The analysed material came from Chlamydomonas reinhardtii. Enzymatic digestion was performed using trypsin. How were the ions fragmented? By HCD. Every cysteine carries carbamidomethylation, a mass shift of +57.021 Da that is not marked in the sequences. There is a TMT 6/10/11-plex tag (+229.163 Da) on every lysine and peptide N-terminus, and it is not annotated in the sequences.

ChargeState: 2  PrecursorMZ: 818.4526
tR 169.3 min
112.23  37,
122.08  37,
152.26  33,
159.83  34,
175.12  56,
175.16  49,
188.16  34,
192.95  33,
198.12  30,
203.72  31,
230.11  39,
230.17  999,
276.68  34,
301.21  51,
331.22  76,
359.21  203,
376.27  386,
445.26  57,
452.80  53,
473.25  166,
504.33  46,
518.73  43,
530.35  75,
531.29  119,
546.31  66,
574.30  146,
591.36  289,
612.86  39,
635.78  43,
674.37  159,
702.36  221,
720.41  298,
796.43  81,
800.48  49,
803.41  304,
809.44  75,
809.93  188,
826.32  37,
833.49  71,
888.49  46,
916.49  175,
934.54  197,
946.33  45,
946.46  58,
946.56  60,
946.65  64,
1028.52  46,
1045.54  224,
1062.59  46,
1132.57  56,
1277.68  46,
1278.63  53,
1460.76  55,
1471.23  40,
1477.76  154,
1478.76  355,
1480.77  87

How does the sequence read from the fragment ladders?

With m/z 818.4526 and charge 2+, the precursor has a neutral mass of 1634.891 Da.

Take water plus a proton (19.018) as the start and read the y series from the C-terminus:
y1 376.27: +357.25 = K(+229.16)
y2 504.33: +128.06 = Q
y3 591.36: +87.03 = S
y4 720.41: +129.05 = E
y5 833.49: +113.08 = L/I
y6 934.54: +101.05 = T
y7 1062.59: +128.05 = Q
y9 1277.68: +215.09 = a gap that may be N + T, or Q + S (this step gives no order)
Last y ion to MH+: 358.22 = E with the terminal +229.16

The b ladder begins at 1.007 (a proton) and is read from the N-terminus:
b1 359.21: +358.20 = E with the terminal +229.16
b2 473.25: +114.04 = N
b3 574.30: +101.05 = T
b4 702.36: +128.06 = Q
b5 803.41: +101.05 = T
b6 916.49: +113.08 = L/I
b7 1045.54: +129.05 = E
b8 1132.57: +87.03 = S
From the last b ion to the whole peptide (MH+ - H2O): 485.32 = a gap that may be K(+229.16) + Q (this step gives no order)

ENTQTIESQK matches; calculated mass 1634.888 Da. The mass differences alone cannot distinguish L from I.

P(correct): 99%
Marked peaks:
int. TQ	230.11
cleaved tag	230.17
a1	331.22
b1	359.21
y1	376.27
a2	445.26
b2	473.25
y2	504.33
a3	546.31
b3	574.30
y3	591.36
a4	674.37
b4	702.36
y4	720.41
b5	803.41
p-H2O++	809.44
p-NH3++	809.93
y5	833.49
a6	888.49
b6	916.49
y6	934.54
b7-NH3	1028.52
b7	1045.54
y7	1062.59
b8	1132.57
y9	1277.68